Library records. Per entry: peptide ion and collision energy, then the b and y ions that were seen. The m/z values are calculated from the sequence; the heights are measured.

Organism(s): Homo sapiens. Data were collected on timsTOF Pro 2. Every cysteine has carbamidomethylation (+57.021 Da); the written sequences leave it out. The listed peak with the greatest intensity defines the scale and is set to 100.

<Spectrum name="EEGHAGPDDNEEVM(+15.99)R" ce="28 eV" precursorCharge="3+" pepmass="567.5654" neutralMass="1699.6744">
<mz>581.231 560.732 1151.424 397.179 322.154 421.223 512.206 576.215 793.351 1022.381 550.265 908.338 453.173 721.802 679.308 693.291 524.210</mz>
<relInt>100 57 55 51 49 49 49 48 45 45 36 30 28 28 25 25 12</relInt>
<ann>"b6" "y9(2+)" "b11" "y6(2+)" "y2" "y3" "y8(2+)" "b11(2+)" "y6" "b10" "y4" "b9" "b4" "y13(2+)" "y5" "y12(2+)" "b5"</ann>
</Spectrum>

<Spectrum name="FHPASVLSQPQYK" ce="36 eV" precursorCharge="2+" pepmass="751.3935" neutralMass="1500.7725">
<mz>535.287 752.409 285.135 310.176 663.346 1192.611 382.187 438.235 839.441 453.224 750.378 639.325 540.257 1217.652 863.462 962.531</mz>
<relInt>100 82 81 67 65 63 46 46 46 40 37 31 14 14 12 12</relInt>
<ann>"y4" "b7" "b2" "y2" "y5" "b11" "b3" "y3" "b8" "b4" "y6" "b6" "b5" "y11" "y7" "y8"</ann>
</Spectrum>

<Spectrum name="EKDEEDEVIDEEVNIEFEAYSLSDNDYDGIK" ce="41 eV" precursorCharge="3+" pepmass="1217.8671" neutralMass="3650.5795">
<mz>795.352 933.407 1031.952 1026.438 260.197 837.355 317.218 710.336 824.378 893.897 746.284 974.395 1213.524 502.214 939.405 958.418 1313.582 1096.474 1087.479 595.309 730.799 1226.554 1046.971 631.257 1257.040 1283.061 1460.591 875.326 1131.992 1139.521</mz>
<relInt>100 96 82 74 64 62 61 60 58 52 49 45 45 42 42 42 42 38 35 31 31 31 30 27 27 26 16 14 13 13</relInt>
<ann>"y14(2+)" "y16(2+)" "b17(2+)" "y9" "y2" "b14(2+)" "y3" "y6" "y7" "b15(2+)" "b6" "b8" "b20(2+)" "b4" "y8" "b16(2+)" "b22(2+)" "b18(2+)" "b9" "y5" "b12(2+)" "y11" "y18(2+)" "b5" "b21(2+)" "y22(2+)" "b12" "b7" "b19(2+)" "y10"</ann>
</Spectrum>

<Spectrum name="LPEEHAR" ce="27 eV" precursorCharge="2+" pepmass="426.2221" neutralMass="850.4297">
<mz>641.300 512.258 738.353 383.215 606.288 340.187</mz>
<relInt>100 50 41 22 18 11</relInt>
<ann>"y5" "y4" "y6" "y3" "b5" "b3"</ann>
</Spectrum>